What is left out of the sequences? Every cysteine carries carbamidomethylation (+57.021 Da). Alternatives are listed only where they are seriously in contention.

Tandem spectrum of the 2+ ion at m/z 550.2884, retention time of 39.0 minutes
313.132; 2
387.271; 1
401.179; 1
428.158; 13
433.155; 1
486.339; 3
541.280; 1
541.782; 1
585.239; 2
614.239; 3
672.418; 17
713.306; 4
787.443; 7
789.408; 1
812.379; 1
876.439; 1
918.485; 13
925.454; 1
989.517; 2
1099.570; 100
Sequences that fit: unidentified
Neutral mass: 1098.562 Da

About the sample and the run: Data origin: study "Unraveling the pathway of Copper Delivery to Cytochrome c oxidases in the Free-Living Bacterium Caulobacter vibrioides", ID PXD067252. The biological source of the sample is Caulobacter vibrioides NA1000. Conditions of this sample: strain: NA1000; material: whole cells. The peptides result from digestion with trypsin. Recorded on timsTOF Pro.